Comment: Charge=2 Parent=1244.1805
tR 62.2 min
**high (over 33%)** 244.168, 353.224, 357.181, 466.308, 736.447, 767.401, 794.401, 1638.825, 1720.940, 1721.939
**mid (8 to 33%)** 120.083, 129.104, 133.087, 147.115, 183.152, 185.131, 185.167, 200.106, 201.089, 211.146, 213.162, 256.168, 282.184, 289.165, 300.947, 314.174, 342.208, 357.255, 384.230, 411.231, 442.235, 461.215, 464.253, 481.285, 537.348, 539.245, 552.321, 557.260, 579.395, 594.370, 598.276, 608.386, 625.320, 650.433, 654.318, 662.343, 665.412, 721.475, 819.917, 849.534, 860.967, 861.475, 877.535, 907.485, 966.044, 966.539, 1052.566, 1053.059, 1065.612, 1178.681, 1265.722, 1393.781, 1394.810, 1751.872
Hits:
1. AEIGADPLPTEGASISTPLYFIPK (90%)
Precursor mass error: +20.9 ppm
Explained intensity: 42%
Bonds covered: 14 of 23
Species: Leuconostoc gelidum
Neutral mass: 2486.346 Da
Order taken from the database: A1-E2, G4-A5, P9-E11, G12-A13, S16-T17, P18-F21
Peak identities: imm(F) at 120.083 | y1-H2O at 129.104 | y1 at 147.115 | b2 at 201.089 | y2 at 244.168 | b3 at 314.174 | int(IGAD) at 357.181 | y3 at 357.255 | b5 at 442.235 | b6-H2O at 539.245 | b6 at 557.260 | b7 at 654.318 | b8 at 767.401 | y16++ at 860.967 | y16++ 13C at 861.475 | y7 at 877.535 | y18++ at 966.044 | y18++ 13C at 966.539 | y9 at 1065.612 | y10 at 1178.681 | y11 at 1265.722 | y13 at 1393.781 | y16 at 1720.940 | y16 13C at 1721.939

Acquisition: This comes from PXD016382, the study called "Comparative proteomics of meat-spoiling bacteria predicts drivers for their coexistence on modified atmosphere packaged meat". Sample conditions: material: bacterial cells; medium: meat simulation medium; time: exponential growth phase. Enzyme used for proteolysis: trypsin. Which instrument and fragmentation? Q Exactive HF-X and HCD.